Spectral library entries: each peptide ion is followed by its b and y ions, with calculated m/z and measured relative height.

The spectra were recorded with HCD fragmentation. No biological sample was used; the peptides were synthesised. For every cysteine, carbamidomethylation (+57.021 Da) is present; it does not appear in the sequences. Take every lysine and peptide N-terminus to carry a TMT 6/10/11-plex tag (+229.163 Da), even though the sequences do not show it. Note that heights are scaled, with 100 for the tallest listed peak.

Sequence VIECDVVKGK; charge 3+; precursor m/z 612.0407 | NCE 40
329.2386;100 <b1>
376.2757;41 <y1>
395.7812;14 <y3^2>
433.2972;73 <y2>
442.3227;42 <b2>
445.3154;17 <y4^2>
494.8496;76 <y5^2>
552.3631;8 <y6^2>
571.3653;34 <b3>
632.3784;19 <y7^2>
696.8997;22 <y8^2>
701.4124;10 <b8^2>
729.9232;4 <b9^2>
731.3959;10 <b4>
753.4417;44 <y9^2>
790.5551;24 <y3>
846.4229;93 <b5>
889.6235;16 <y4>
945.4913;27 <b6>
988.6919;6 <y5>
1044.5597;21 <b7>
1103.7189;5 <y6>
1263.7495;5 <y7>
1392.7921;5 <y8>
1505.8762;5 <y9>

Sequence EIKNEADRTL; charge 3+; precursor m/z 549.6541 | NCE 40
132.1019;11 <y1>
233.1496;16 <y2>
359.2128;37 <b1>
389.2507;65 <y3>
415.2810;23 <b3^2>
472.2969;44 <b2>
504.2776;5 <y4>
536.8238;61 <b5^2>
572.3423;26 <b6^2>
575.3148;24 <y5>
588.3327;18 <y8^2>
629.8558;100 <b7^2>
644.8748;21 <y9^2>
704.3574;6 <y6>
818.4003;8 <y7>
1258.7043;1 <b7>

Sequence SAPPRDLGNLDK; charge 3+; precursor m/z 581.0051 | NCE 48
317.2022;45 <b1>
369.7266;4 <b5^2>
376.2757;55 <y1>
388.2393;100 <b2>
427.2401;10 <b6^2>
485.2921;9 <b3>
491.3027;20 <y2>
512.2928;2 <b8^2>
569.3143;4 <b9^2>
580.3353;1 <y8^2>
604.3867;7 <y3>
677.3880;1 <y10^2>
683.3698;3 <b11^2>
712.9066;1 <y11^2>
718.4297;4 <y4>
775.4511;6 <y5>
888.5352;2 <y6>
1003.5621;3 <y7>
1137.6213;2 <b9>

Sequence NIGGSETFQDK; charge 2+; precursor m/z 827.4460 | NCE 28
344.2131;39 <b1>
376.2757;100 <y1>
457.2972;39 <b2>
491.3027;11 <y2>
514.3187;11 <b3>
571.3401;6 <b4>
619.3613;10 <y3>
766.4297;12 <y4>
787.4147;21 <b6>
867.4774;19 <y5>
888.4624;8 <b7>
996.5200;7 <y6>
1140.5735;10 <y8>
1163.5895;12 <b9>
1197.5948;42 <y9>
1278.6163;56 <b10>
1310.6790;17 <y10>

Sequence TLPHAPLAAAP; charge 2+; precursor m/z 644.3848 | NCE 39
116.0706;10 <y1>
187.1077;5 <y2>
331.2179;5 <b1>
375.2290;100 <b5^2>
423.7554;29 <b6^2>
444.3019;34 <b2>
480.2974;47 <b7^2>
515.8160;36 <b8^2>
541.3547;7 <b3>
551.3345;13 <b9^2>
586.8531;2 <b10^2>
678.4136;23 <b4>
749.4507;30 <b5>

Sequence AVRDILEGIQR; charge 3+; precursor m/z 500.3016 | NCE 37
175.1190;64 <y1>
278.6920;12 <b3^2>
301.2073;8 <b1>
303.1775;7 <y2>
336.2055;55 <b4^2>
392.7476;8 <b5^2>
400.2757;15 <b2>
416.2616;4 <y3>
449.2896;13 <b6^2>
473.2831;61 <y4>
513.8109;38 <b7^2>
542.3217;100 <b8^2>
550.3146;2 <y9^2>
598.8636;34 <b9^2>
599.8488;7 <y10^2>
602.3256;63 <y5>
662.8929;26 <b10^2>
715.4097;41 <y6>
784.4879;2 <b5>
828.4938;27 <y7>
897.5719;2 <b6>
943.5208;14 <y8>
1026.6145;3 <b7>
1083.6360;18 <b8>
1196.7201;3 <b9>

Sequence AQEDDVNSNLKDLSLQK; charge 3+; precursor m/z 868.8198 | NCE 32
301.2073;29 <b1>
376.2757;42 <y1>
429.2659;17 <b2>
504.3343;24 <y2>
558.3085;14 <b3>
617.4184;19 <y3>
645.4133;21 <y7^2>
673.3354;40 <b4>
701.9553;15 <y8^2>
704.4504;33 <y4>
758.9768;13 <y9^2>
788.3624;57 <b5>
802.4928;22 <y10^2>
817.5345;53 <y5>
836.9490;49 <b11^2>
859.5143;21 <y11^2>
887.4308;16 <b6>
894.4624;100 <b12^2>
909.0485;56 <y12^2>
932.5614;32 <y6>
951.0045;19 <b13^2>
966.5620;38 <y13^2>
994.5204;24 <b14^2>
1001.4737;11 <b7>
1024.0754;14 <y14^2>
1051.0625;14 <b15^2>
1088.5967;14 <y15^2>
1115.0918;20 <b16^2>
1152.6260;15 <y16^2>
1202.5487;9 <b9>
1289.8193;8 <y7>
1315.6327;5 <b10>

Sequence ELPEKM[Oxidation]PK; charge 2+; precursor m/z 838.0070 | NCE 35
359.2128;90 <b1>
376.2757;8 <y1>
472.2969;100 <b2>
473.3285;79 <y2>
528.3287;8 <b5^2>
601.8464;11 <b6^2>
602.3622;35 <y6^2>
620.3639;7 <y3>
658.9042;23 <y7^2>
698.3922;14 <b4>
977.6218;6 <y4>
1055.6501;16 <b5>
1202.6855;8 <b6>
1203.7172;25 <y6>

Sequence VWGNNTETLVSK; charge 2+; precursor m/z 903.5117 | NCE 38
329.2386;100 <b1>
376.2757;46 <y1>
463.3078;62 <y2>
515.3179;30 <b2>
562.3762;43 <y3>
572.3394;14 <b3>
675.4603;23 <y4>
686.3823;18 <b4>
776.5079;28 <y5>
800.4252;14 <b5>
901.4730;14 <b6>
905.5505;14 <y6>
1006.5982;11 <y7>
1030.5155;17 <b7>
1120.6411;4 <y8>
1131.5632;16 <b8>
1234.6841;5 <y9>
1244.6472;13 <b9>
1291.7056;15 <y10>
1343.7157;11 <b10>
1430.7477;3 <b11>
1477.7848;15 <y11>

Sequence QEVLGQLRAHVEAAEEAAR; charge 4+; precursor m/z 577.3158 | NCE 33
175.1190;13 <y1>
246.1561;3 <y2>
317.1932;13 <y3>
358.2288;7 <b1>
446.2358;21 <y4>
454.5999;9 <b10^3>
487.2714;27 <b2>
487.6227;3 <b11^3>
530.6369;19 <b12^3>
554.3159;10 <b13^3>
575.2784;21 <y5>
577.3481;49 <b8^2>
586.3398;27 <b3>
612.8668;21 <b9^2>
621.0092;1 <b15^3>
646.3155;26 <y6>
655.3340;2 <y12^2>
681.3962;100 <b10^2>
699.4238;6 <b4>
711.8760;2 <y13^2>
717.3526;35 <y7>
730.9304;7 <b11^2>
756.4453;3 <b5>
775.9053;2 <y14^2>
795.4517;11 <b12^2>
804.4161;16 <y15^2>
830.9703;5 <b13^2>
846.3952;22 <y8>
860.9581;7 <y16^2>
866.4888;3 <b14^2>
884.5039;3 <b6>
910.4923;1 <y17^2>
931.0101;1 <b15^2>
945.4636;3 <y9>
997.5880;2 <b7>
1082.5225;1 <y10>
1224.7262;1 <b9>

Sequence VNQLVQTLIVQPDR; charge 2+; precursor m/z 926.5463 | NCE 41
175.1190;100 <y1>
290.1459;2 <y2>
329.2386;53 <b1>
387.1987;36 <y3>
443.2816;49 <b2>
515.2573;13 <y4>
571.3401;91 <b3>
614.3256;16 <y5>
684.4242;78 <b4>
727.4097;12 <y6>
783.4926;56 <b5>
840.4938;13 <y7>
911.5512;28 <b6>
941.5414;16 <y8>
1012.5989;26 <b7>
1069.6000;23 <y9>
1125.6830;17 <b8>
1168.6685;26 <y10>
1238.7670;10 <b9>
1281.7526;14 <y11>
1337.8354;4 <b10>
1409.8110;8 <y12>
1523.8540;20 <y13>